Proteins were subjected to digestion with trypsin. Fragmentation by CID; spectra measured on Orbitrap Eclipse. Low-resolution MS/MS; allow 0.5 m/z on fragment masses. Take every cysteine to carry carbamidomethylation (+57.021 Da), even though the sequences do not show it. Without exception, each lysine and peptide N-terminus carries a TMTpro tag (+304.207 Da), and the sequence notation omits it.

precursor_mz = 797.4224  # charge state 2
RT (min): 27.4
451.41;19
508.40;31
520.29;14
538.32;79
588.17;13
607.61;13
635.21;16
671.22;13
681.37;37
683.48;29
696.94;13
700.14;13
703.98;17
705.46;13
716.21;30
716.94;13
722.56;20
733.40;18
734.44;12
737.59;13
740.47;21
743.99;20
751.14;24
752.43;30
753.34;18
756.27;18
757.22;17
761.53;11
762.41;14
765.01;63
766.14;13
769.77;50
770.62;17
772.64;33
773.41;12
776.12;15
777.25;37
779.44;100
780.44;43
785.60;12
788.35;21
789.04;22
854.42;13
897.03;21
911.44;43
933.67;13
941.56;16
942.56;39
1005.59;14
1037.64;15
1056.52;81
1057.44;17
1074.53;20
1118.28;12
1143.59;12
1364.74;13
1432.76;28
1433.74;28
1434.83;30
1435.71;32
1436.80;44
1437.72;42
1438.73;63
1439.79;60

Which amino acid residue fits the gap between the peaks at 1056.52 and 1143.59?
Peak-to-peak difference 87.07; matches serine (S), residue mass 87.03.

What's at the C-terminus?
Residue: lysine (K).

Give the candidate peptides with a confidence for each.
GSAYGNSDSK 0.99

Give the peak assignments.
451.41: y1, 520.29: b3, 538.32: y2, 683.48: b4, 740.47: y4 or b5, 788.35: precursor-H2O++, 854.42: y5 or b6, 911.44: y6, 941.56: b7, 1056.52: b8, 1057.44: b8 iso1, 1074.53: y7, 1143.59: b9

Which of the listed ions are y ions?
y1, y2, y6 and y7.

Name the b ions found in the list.
b3, b4, b7, b8 and b9.